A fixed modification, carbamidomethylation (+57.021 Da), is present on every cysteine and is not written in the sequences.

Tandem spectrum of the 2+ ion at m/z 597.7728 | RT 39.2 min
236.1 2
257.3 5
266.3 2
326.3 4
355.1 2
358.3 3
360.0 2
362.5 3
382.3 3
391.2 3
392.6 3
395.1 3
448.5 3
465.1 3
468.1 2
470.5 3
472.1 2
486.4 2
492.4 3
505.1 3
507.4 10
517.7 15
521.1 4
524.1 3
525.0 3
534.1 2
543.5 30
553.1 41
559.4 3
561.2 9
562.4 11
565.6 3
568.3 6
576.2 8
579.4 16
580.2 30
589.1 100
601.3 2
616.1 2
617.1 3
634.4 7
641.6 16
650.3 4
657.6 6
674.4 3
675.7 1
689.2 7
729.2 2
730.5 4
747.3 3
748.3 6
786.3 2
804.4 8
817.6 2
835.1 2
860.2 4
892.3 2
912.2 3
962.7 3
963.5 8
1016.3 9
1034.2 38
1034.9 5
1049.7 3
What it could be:
1. GLGYGGEGGSGAAAA (prob. 99%)
Calculated monoisotopic mass: 1193.5313 Da
Share of listed intensity explained: 39%
Bonds covered: 7 of 14
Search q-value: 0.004
Observed mass: 1193.531 Da
Order not fixed by the main ion series: G1-Y4, G6-E7, S10-G11
Peak assignments:
391.2,b4
486.4,y7-H2O
561.2,y8
589.1,precursor-H2O 2+
634.4,b7
747.3,y10
748.3,b9
786.3,y11-H2O
804.4,y11
892.3,b11
963.5,b12
1016.3,b13-H2O
1034.2,b13

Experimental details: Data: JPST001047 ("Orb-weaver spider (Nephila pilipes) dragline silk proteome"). Material from Nephila pilipes was analysed. Conditions of this sample: material: dragline silk. The digestion used trypsin. MS used: LTQ Orbitrap. Low-resolution MS/MS; allow 0.5 m/z on fragment masses.